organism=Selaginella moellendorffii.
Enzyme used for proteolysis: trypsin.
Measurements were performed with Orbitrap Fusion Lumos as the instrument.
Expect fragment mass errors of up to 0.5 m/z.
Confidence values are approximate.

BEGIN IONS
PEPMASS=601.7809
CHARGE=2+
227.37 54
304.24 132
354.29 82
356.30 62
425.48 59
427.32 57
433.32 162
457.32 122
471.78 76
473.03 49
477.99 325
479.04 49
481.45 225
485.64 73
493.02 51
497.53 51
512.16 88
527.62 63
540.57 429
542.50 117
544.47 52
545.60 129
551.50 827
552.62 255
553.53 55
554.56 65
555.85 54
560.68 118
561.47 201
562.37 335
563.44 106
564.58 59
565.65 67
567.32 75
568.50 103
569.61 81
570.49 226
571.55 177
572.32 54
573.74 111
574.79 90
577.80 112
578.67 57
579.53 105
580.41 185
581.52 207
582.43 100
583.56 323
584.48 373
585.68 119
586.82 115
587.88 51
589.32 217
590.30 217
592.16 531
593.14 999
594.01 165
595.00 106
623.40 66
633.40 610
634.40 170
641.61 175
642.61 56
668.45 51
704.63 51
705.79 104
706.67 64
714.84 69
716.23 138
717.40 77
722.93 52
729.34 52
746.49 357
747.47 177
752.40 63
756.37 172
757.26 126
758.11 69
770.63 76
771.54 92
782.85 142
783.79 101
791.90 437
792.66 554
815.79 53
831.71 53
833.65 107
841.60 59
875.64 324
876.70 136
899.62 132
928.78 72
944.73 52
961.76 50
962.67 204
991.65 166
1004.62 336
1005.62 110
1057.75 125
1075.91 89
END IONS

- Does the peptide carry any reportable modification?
  None to report.

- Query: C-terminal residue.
  Arginine [R].

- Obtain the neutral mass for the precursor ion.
  1201.547 Da, the result of (m/z minus 1.00728) times 2.

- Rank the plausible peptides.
  TPEELAEEER (99%)

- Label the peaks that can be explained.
  304.24 y2, 433.32 y3, 457.32 b4, 551.50 y9 2+, 562.37 y4, 563.44 y4 iso1, 570.49 b5, 593.14 precursor-H2O 2+, 623.40 b6-H2O, 633.40 y5, 634.40 y5 iso1, 746.49 y6, 747.47 y6 iso1, 752.40 b7-H2O, 875.64 y7, 876.70 y7 iso1, 899.62 b8, 1004.62 y8, 1005.62 y8 iso1

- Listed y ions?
  y2, y3, y4, y5, y6, y7, y8 and y9.

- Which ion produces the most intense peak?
  The signal at m/z 593.14 is annotated precursor-H2O 2+: the whole peptide after loss of water.